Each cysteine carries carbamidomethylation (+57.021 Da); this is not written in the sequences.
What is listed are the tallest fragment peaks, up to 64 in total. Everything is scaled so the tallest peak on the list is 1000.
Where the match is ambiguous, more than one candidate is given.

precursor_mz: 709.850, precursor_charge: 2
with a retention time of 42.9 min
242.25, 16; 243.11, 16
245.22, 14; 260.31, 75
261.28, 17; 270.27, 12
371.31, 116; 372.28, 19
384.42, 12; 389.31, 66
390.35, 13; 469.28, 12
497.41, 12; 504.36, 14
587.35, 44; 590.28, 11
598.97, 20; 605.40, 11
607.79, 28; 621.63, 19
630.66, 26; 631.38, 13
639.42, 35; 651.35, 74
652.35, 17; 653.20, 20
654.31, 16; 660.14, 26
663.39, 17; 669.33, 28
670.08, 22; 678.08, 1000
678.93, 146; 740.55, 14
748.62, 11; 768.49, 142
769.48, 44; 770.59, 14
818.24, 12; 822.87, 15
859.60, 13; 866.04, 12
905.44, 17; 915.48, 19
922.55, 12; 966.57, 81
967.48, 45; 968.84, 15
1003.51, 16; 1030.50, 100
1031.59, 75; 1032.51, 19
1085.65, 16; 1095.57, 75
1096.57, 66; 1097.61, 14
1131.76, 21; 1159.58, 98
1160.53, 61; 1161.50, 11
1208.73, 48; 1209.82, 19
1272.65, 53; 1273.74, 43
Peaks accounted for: {"b6": 768.49, "y3-H2O": 371.31, "b8": 1030.50, "b9": 1159.58, "b8 13C": 1031.59, "y2": 260.31, "y5": 651.35, "y3": 389.31, "b9 13C": 1160.53, "b10": 1272.65, "b6 13C": 769.48, "b10 13C": 1273.74, "y10²⁺": 639.42, "y5 13C": 652.35, "y3 13C": 390.35}
Suggested sequence: [Acetyl]-VQNIRDM[Oxidation]DELK 99%
Modifications: acetylation on the N-terminus and oxidation on M7
Share of listed intensity explained: 32%
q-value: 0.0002
Protein: Thioredoxin domain-containing protein 8 (TXNDC8, A0A8D0J108)
Position in protein: 2-12
Taxon: Sus scrofa
Observed mass: 1417.685 Da
Order not shown by the fragments: Q2-D6, M7-D8

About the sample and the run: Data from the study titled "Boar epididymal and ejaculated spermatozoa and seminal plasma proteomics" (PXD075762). Organism(s): Sus scrofa domesticus. SDS protein extraction, SDS-PAGE (4-20%) cut into 20 bands, in-gel digestion, C18 zip-tip cleanup; nanoLC (PepMap C18 50 cm, 90 min gradient) on LTQ Orbitrap Velos, positive DDA top-20 CID. Recorded for this sample: strain: Pietrain; material: epididymal spermatozoa; health: mature fertile; fraction: gel band 18; extract: SDS extraction, SDS-PAGE in-gel tryptic digest. enzyme=trypsin. Spectra were acquired by CID fragmentation; the instrument was LTQ Orbitrap Velos. Expect fragment mass errors of up to 0.5 m/z.